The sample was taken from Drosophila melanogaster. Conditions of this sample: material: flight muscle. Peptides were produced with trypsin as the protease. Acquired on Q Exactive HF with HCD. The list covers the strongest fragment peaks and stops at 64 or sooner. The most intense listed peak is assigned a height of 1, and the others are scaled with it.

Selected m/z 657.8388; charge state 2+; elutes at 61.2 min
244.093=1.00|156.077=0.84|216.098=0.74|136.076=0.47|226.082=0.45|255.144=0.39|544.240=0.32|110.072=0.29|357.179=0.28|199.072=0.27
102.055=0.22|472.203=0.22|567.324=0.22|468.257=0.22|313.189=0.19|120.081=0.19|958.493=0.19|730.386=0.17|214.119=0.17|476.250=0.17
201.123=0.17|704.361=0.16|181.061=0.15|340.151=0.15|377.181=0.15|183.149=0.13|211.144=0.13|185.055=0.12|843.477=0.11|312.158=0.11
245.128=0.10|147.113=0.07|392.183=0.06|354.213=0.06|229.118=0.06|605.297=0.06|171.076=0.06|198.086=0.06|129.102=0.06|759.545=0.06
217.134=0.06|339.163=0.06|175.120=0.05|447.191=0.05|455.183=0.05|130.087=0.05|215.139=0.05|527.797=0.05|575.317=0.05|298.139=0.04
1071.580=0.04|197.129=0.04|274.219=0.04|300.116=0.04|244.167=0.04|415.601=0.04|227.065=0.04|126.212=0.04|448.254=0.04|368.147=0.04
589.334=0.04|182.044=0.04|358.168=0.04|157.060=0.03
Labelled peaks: 102.06 imm. E, 110.07 imm. H, 136.08 imm. Y, 156.08 y1, 201.12 LD-CO internal, 214.12 VN internal, 216.10 a2, 226.08 b2-H2O, 227.07 b2-NH3, 229.12 LD internal, 244.09 b2, 255.14 y2, 313.19 VNV internal, 339.16 b3-H2O, 340.15 b3-NH3, 354.21 y3, 357.18 b3, 377.18 YVN internal, 392.18 DLY internal, 455.18 b4-NH3, 468.26 y4, 472.20 b4, 476.25 YVNV internal, 567.32 y5, 730.39 y6, 843.48 y7, 958.49 y8, 1071.58 y9
Shortlist:
1. NELDLYVNVVH (99%)
Molecular formula: C59H91N15O19; Calculated mass: 1313.6616 Da; Bonds covered: 9 of 10; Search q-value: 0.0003; From protein: Isocitrate dehydrogenase (NAD(+)) 3 non-catalytic subunit gamma, isoform A (Idh3g, Q8MT18); Residues the ladder does not order: N1-E2